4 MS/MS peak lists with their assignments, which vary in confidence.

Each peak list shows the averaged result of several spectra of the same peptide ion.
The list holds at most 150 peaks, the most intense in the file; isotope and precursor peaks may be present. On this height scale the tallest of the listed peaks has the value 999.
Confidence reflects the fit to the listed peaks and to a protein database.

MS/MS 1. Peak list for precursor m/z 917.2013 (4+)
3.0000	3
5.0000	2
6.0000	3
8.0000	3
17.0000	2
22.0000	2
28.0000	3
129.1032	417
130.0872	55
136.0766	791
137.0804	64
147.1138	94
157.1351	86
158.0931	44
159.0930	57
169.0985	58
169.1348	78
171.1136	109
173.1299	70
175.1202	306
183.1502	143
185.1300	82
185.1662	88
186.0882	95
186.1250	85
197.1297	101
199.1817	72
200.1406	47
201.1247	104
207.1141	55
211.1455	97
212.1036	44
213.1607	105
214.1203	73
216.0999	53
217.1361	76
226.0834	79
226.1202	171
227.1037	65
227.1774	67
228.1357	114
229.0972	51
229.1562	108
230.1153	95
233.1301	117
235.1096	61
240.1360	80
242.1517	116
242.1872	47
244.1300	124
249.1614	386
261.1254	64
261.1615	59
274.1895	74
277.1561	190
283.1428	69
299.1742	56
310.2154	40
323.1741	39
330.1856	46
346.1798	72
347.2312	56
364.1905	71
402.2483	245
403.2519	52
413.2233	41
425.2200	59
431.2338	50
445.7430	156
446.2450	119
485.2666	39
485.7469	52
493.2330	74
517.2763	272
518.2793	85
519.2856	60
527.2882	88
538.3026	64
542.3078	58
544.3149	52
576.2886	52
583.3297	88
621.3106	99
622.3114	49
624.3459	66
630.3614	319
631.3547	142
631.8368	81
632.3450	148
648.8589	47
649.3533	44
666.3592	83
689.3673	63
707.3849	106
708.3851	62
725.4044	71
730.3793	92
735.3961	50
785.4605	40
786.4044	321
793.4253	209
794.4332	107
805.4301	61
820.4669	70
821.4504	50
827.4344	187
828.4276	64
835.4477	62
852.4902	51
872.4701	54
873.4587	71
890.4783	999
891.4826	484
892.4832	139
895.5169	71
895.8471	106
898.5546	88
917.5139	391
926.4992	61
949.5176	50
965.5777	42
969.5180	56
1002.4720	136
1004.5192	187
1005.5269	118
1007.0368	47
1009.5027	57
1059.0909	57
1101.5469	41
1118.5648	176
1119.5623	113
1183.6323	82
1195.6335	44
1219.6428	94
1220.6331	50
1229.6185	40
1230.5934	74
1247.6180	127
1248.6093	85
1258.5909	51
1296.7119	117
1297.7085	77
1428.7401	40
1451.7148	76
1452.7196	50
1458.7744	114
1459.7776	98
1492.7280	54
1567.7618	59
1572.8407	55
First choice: YLSFLTLKPTMYIAN[+0.9840]VNEDGFENNPYLDQVR, probability 0.50; YLSFLTLKPTMYIANVN[+0.9840]EDGFENNPYLDQVR, probability 0.45
Ion assignments, assuming the first:
890.4783 y7
136.0766 immonium Y
891.4826 y7 isotope
249.1614 a2
630.3614 y5
175.1202 y1
517.2763 y4
402.2483 y3
793.4253 y6
277.1561 b2
1004.5192 y8
1118.5648 y9
445.7430 y7++
631.3547 y5 isotope
892.4832 y7 2nd isotope
1247.6180 y10
446.2450 y7++ isotope
1005.5269 y8 isotope
233.1301 internal-PY-CO
1458.7744 b12
228.1357 internal-QV
1119.5623 y9 isotope
794.4332 y6 isotope
707.3849 b6-H2O
201.1247 internal-LS
1459.7776 b12 isotope
157.1351 internal-IA-CO
518.2793 y4 isotope
1248.6093 y10 isotope
186.1250 internal-VN-CO
185.1300 internal-IA
274.1895 y2
1230.5934 y10-NH3
214.1203 internal-VN
346.1798 b3-H2O
873.4587 y7-NH3
364.1905 b3
173.1299 internal-LS-CO
820.4669 b7-H2O
624.3459 b5
261.1254 internal-PY
137.0804 immonium Y isotope
708.3851 b6-H2O isotope
235.1096 internal-SF
519.2856 y4 2nd isotope
261.1615 internal-FL
207.1141 internal-SF-CO
872.4701 y7-H2O
403.2519 y3 isotope
229.0972 internal-NN
242.1872 internal-LK
200.1406 internal-QV-CO
158.0931 y1-NH3
212.1036 internal-NP
1101.5469 y28+++

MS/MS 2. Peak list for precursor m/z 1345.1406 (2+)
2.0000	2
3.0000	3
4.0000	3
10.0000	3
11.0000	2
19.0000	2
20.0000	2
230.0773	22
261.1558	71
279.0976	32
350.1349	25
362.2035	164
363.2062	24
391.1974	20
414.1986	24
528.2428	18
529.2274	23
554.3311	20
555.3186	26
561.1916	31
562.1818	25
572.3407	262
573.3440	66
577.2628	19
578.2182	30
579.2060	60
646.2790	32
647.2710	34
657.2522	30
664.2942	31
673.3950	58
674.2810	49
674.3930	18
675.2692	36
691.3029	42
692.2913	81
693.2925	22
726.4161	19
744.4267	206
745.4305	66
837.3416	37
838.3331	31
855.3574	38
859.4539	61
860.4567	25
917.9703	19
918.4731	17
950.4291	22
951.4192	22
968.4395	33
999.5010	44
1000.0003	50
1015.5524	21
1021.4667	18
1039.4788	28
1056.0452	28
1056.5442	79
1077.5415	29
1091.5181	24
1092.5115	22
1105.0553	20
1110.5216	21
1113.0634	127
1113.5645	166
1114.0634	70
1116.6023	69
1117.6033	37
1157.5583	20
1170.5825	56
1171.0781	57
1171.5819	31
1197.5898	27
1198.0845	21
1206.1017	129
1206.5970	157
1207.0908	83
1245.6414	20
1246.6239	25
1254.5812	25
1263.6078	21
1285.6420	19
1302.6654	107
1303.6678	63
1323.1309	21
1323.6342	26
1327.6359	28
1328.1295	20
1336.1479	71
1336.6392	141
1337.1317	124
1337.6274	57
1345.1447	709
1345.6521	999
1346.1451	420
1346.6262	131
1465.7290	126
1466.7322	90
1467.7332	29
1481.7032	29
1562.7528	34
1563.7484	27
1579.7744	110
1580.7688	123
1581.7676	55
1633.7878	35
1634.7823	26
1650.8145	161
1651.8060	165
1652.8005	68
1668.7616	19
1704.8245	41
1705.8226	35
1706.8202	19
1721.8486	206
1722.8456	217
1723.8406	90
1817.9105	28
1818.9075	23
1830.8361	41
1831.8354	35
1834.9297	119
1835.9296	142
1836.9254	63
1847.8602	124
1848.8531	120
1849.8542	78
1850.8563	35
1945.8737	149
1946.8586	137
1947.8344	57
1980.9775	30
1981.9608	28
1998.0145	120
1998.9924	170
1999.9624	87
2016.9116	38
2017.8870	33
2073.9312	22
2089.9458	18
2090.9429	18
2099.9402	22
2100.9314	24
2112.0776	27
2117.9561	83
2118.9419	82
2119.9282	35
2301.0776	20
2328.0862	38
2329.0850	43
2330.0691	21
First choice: YDAN[+0.9840]NIYLAANYGETRN[+0.9840]ATPITNK, probability 0.85; YDANN[+0.9840]IYLAANYGETRN[+0.9840]ATPITNK, probability 0.15
Molecular formula: C117H177N31O42 | Bond coverage: 21 of 23
Ion assignments, assuming the first:
1345.6521 precursor++ isotope
1345.1447 precursor++
1346.1451 precursor++ 2nd isotope
572.3407 y5
1722.8456 y16 isotope
744.4267 y7
1721.8486 y16
1998.9924 y18 isotope
1113.5645 y20++ isotope
1651.8060 y15 isotope
362.2035 y3
1650.8145 y15
1206.5970 y22++ isotope
1945.8737 b17
1835.9296 y17 isotope
1336.6392 precursor-NH3++
1946.8586 b17 isotope
1346.6262 precursor++ 3rd isotope
1206.1017 y22++
1113.0634 y20++
1465.7290 y13
1337.1317 precursor-NH3++ isotope
1580.7688 y14 isotope
1998.0145 y18
1834.9297 y17
1579.7744 y14
1302.6654 y12
1723.8406 y16 2nd isotope
1466.7322 y13 isotope
2117.9561 b19
1207.0908 y22++ 2nd isotope
2118.9419 b19 isotope
692.2913 b6
261.1558 y2
1336.1479 precursor-H2O++
1114.0634 y20++ 2nd isotope
1116.6023 y10
1652.8005 y15 2nd isotope
745.4305 y7 isotope
573.3440 y5 isotope
1836.9254 y17 2nd isotope
1303.6678 y12 isotope
859.4539 y8
579.2060 b5
673.3950 y6
1337.6274 precursor-NH3++ 2nd isotope
1171.0781 y21++ isotope
1947.8344 b17 2nd isotope
1170.5825 y21++
1581.7676 y14 2nd isotope
1000.0003 y18++ isotope
674.2810 b6-H2O
999.5010 y18++
2329.0850 b21 isotope
1830.8361 b16
1704.8245 y16-NH3
2016.9116 b18
2328.0862 b21
855.3574 b7
1117.6033 y10 isotope
837.3416 b7-H2O
675.2692 b6-NH3
1705.8226 y16-NH3 isotope
2119.9282 b19 2nd isotope
1831.8354 b16 isotope
1633.7878 y15-NH3
1562.7528 y14-NH3
968.4395 b8
2017.8870 b18 isotope
279.0976 b2
664.2942 a6
1171.5819 y21++ 2nd isotope
838.3331 b7-NH3
561.1916 b5-H2O
1980.9775 y18-NH3
1467.7332 y13 2nd isotope
1056.0452 y19++
1039.4788 b9
1817.9105 y17-NH3
1981.9608 y18-NH3 isotope
1563.7484 y14-NH3 isotope
1197.5898 y22-NH3++
1634.7823 y15-NH3 isotope
555.3186 y5-NH3
1246.6239 y11 isotope
860.4567 y8 isotope
350.1349 b3
562.1818 b5-NH3
414.1986 internal-AN[+0.9840]NI
2100.9314 b19-H2O isotope
363.2062 y3 isotope
1818.9075 y17-NH3 isotope
693.2925 b6 isotope
2099.9402 b19-H2O
950.4291 b8-H2O
951.4192 b8-NH3
230.0773 internal-N[+0.9840]N
2330.0691 b21 2nd isotope
1110.5216 b10
1015.5524 y9
1263.6078 y23++
1198.0845 y22-NH3++ isotope
391.1974 internal-NIY
1245.6414 y11
554.3311 y5-H2O
1285.6420 y12-NH3
726.4161 y7-H2O
917.9703 y17++
1706.8202 y16-NH3 2nd isotope
674.3930 y6 isotope
2090.9429 a19 isotope
2089.9458 a19
1021.4667 b9-H2O
918.4731 y17++ isotope

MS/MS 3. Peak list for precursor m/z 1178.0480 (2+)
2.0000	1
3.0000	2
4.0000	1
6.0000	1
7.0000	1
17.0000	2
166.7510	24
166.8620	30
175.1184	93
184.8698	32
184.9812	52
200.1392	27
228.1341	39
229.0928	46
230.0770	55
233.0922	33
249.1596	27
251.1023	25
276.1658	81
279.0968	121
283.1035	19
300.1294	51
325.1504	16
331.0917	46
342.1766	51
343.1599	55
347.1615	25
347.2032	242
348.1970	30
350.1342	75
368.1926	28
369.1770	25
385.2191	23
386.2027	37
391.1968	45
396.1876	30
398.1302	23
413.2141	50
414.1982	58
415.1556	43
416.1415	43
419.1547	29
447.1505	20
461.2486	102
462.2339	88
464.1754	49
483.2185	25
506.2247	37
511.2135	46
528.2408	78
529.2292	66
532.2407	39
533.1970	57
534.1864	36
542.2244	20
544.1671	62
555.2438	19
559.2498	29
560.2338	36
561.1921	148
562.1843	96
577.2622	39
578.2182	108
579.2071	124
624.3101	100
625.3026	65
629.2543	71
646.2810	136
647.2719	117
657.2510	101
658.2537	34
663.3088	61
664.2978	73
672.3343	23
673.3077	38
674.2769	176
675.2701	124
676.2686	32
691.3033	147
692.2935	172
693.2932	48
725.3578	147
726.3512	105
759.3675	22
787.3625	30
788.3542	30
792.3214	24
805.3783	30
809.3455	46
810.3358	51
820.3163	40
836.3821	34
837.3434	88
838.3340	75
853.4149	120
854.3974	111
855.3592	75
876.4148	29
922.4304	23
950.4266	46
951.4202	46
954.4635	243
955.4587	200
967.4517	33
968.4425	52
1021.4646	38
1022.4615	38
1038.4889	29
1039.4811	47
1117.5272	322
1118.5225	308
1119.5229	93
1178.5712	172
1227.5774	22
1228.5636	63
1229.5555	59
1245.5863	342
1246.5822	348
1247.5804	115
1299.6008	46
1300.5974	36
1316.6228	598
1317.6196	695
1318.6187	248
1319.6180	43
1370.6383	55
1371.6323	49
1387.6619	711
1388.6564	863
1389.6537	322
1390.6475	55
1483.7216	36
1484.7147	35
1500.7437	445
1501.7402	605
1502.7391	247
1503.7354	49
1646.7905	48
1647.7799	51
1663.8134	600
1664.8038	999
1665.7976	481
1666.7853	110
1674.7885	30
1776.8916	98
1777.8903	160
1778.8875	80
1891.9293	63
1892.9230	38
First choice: YDANN[+0.9840]IYLAAQYTQTYNATR, probability 0.95
Molecular formula: C104H151N27O36 | Bond coverage: 18 of 19
Ion assignments:
1664.8038 y14 isotope
1388.6564 y12 isotope
1387.6619 y12
1317.6196 y11 isotope
1501.7402 y13 isotope
1663.8134 y14
1316.6228 y11
1665.7976 y14 2nd isotope
1500.7437 y13
1246.5822 y10 isotope
1245.5863 y10
1117.5272 y9
1389.6537 y12 2nd isotope
1118.5225 y9 isotope
1318.6187 y11 2nd isotope
1502.7391 y13 2nd isotope
954.4635 y8
347.2032 y3
955.4587 y8 isotope
674.2769 b6-H2O
692.2935 b6
1777.8903 y15 isotope
561.1921 b5-H2O
725.3578 y6
579.2071 b5
675.2701 b6-NH3
279.0968 b2
853.4149 y7
1247.5804 y10 2nd isotope
1666.7853 y14 3rd isotope
726.3512 y6 isotope
461.2486 y4
624.3101 y5
1776.8916 y15
562.1843 b5-NH3
175.1184 y1
1119.5229 y9 2nd isotope
837.3434 b7-H2O
276.1658 y2
1778.8875 y15 2nd isotope
855.3592 b7
838.3340 b7-NH3
350.1342 b3
664.2978 a6
625.3026 y5 isotope
1891.9293 y16
1228.5636 y10-NH3
1229.5555 y10-NH3 isotope
414.1982 internal-ANN[+0.9840]I
1370.6383 y12-NH3
343.1599 internal-NN[+0.9840]I
230.0770 internal-NN[+0.9840]
1390.6475 y12 3rd isotope
968.4425 b8
1647.7799 y14-NH3 isotope
1503.7354 y13 3rd isotope
464.1754 b4
1371.6323 y12-NH3 isotope
1646.7905 y14-NH3
693.2932 b6 isotope
1039.4811 b9
950.4266 b8-H2O
1299.6008 y11-NH3
951.4202 b8-H2O isotope
416.1415 internal-DANN[+0.9840]
1319.6180 y11 3rd isotope
1892.9230 y16 isotope
1021.4646 b9-H2O
1022.4615 b9-H2O isotope
506.2247 internal-NN[+0.9840]IY
1483.7216 y13-NH3
1300.5974 y11-NH3 isotope
1484.7147 y13-NH3 isotope
836.3821 y7-NH3
676.2686 b6-NH3 isotope
348.1970 internal-YLA
251.1023 a2
1227.5774 y10-H2O
447.1505 b4-NH3

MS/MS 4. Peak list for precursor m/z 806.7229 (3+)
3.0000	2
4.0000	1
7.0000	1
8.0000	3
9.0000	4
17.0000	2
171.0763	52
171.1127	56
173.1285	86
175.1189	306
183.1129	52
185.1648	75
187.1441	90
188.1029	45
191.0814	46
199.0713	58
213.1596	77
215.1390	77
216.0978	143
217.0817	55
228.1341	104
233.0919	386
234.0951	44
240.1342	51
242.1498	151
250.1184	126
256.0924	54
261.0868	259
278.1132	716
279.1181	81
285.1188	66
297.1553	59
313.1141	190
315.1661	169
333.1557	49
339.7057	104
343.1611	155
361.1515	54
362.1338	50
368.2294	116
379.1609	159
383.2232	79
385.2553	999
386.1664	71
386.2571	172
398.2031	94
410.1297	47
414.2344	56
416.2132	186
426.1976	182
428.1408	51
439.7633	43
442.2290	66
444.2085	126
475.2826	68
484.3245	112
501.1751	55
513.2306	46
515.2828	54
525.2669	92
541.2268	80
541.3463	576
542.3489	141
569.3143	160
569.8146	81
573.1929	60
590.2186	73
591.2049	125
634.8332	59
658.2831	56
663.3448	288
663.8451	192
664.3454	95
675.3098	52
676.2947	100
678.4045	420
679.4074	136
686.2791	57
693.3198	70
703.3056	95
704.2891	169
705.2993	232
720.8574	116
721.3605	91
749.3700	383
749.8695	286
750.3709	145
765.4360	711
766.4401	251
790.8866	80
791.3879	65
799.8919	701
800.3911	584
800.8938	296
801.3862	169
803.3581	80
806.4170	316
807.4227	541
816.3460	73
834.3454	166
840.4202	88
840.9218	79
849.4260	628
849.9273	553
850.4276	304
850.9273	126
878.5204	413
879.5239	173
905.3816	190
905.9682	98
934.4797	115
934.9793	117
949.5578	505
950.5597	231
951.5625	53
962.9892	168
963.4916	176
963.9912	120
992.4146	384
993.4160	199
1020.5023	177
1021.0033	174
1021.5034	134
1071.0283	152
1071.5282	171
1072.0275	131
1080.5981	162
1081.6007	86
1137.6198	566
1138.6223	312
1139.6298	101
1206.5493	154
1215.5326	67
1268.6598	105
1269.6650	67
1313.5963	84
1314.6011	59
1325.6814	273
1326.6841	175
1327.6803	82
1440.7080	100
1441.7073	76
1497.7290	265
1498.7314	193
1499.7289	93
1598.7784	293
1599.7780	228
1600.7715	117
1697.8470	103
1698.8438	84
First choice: YNTN[+0.9840]GGIVTGDGMGMALSHGVPLR, probability 0.99
Molecular formula: C102H164N30O34S2 | Bond coverage: 21 of 23
Ion assignments:
385.2553 y3
278.1132 b2
765.4360 y7
799.8919 y16++
849.4260 y17++
800.3911 y16++ isotope
541.3463 y5
1137.6198 y11
849.9273 y17++ isotope
949.5578 y9
678.4045 y6
878.5204 y8
749.3700 y15++
1138.6223 y11 isotope
175.1189 y1
850.4276 y17++ 2nd isotope
800.8938 y16++ 2nd isotope
1598.7784 y16
663.3448 y13++
749.8695 y15++ isotope
1325.6814 y13
1497.7290 y15
261.0868 b2-NH3
766.4401 y7 isotope
950.5597 y9 isotope
1599.7780 y16 isotope
1498.7314 y15 isotope
663.8451 y13++ isotope
1020.5023 y21++
963.4916 y20++ isotope
1326.6841 y13 isotope
1021.0033 y21++ isotope
879.5239 y8 isotope
386.2571 y3 isotope
1071.5282 y22++ isotope
704.2891 b7-NH3
801.3862 y16++ 3rd isotope
962.9892 y20++
1080.5981 y10
569.3143 y11++
379.1609 b3
343.1611 internal-N[+0.9840]GGI
1071.0283 y22++
750.3709 y15++ 2nd isotope
216.0978 internal-NT
542.3489 y5 isotope
679.4074 y6 isotope
1021.5034 y21++ 2nd isotope
1072.0275 y22++ 2nd isotope
250.1184 a2
850.9273 y17++ 3rd isotope
591.2049 b6-NH3
963.9912 y20++ 2nd isotope
1600.7715 y16 2nd isotope
934.9793 y19++ isotope
368.2294 y3-NH3
720.8574 y14++
934.4797 y19++
484.3245 y4
1268.6598 y12
228.1341 internal-GGI
339.7057 y6++
1697.8470 y17
1139.6298 y11 2nd isotope
1440.7080 y14
905.9682 y18++
664.3454 y13++ 2nd isotope
703.3056 b7-H2O
1499.7289 y15 2nd isotope
721.3605 y14++ isotope
840.4202 y17-H2O++
1081.6007 y10 isotope
1698.8438 y17 isotope
1327.6803 y13 2nd isotope
279.1181 b2 isotope
569.8146 y11++ isotope
803.3581 b8-NH3
790.8866 y16-H2O++
383.2232 y7++
840.9218 y17-H2O++ isotope
213.1596 internal-IV
1441.7073 y14 isotope
185.1648 internal-IV-CO
590.2186 b6-H2O
475.2826 y9++
1269.6650 y12 isotope
791.3879 y16-H2O++ isotope
634.8332 y12++
199.0713 internal-TN[+0.9840]-H2O
171.1127 internal-GI
217.0817 internal-TN[+0.9840]
361.1515 b3-H2O
951.5625 y9 2nd isotope
362.1338 b3-NH3
188.1029 internal-NT-CO
439.7633 y8++

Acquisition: Sampled organism(s): Escherichia coli. Fragmented by HCD.